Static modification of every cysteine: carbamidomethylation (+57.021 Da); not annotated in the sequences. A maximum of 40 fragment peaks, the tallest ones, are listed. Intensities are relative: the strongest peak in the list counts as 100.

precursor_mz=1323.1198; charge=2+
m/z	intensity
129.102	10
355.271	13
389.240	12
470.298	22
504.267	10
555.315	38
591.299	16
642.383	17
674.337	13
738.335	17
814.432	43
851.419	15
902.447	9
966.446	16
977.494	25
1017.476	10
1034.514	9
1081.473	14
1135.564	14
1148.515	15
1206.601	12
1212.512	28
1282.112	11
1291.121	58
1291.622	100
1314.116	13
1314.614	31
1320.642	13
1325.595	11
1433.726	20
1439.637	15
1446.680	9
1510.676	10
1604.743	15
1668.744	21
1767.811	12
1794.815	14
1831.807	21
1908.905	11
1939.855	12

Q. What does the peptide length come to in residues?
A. 24 residues long.

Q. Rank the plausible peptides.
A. KLIDTAGDYGTANIMDDIM[+15.9949]SDLEK
Posterior probability: 0.99

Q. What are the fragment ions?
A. 389.240 y3, 504.267 y4, 591.299 y5, 738.335 y6, 851.419 y7, 966.446 y8, 1081.473 y9, 1212.512 y10, 1325.595 y11, 1439.637 y12, 1510.676 y13, 1668.744 y15, 1831.807 y16, 355.271 b3, 470.298 b4, 642.383 b6, 814.432 b8, 977.494 b9, 1034.514 b10, 1135.564 b11, 1206.601 b12, 1320.642 b13, 1433.726 b14, 1794.815 b17, 129.102 y1-H2O, 674.337 y6-CH4SO, 902.447 y8-CH4SO, 1017.476 y9-CH4SO, 1148.515 y10-CH4SO, 1446.680 y13-CH4SO, 1604.743 y15-CH4SO, 1767.811 y16-CH4SO, 1939.855 y18-CH4SO, 1291.121 p-CH4SO 2+, 1314.116 p-H2O 2+, 1314.614 p-NH3 2+, 1291.622 p-CH4SO 2+ M+1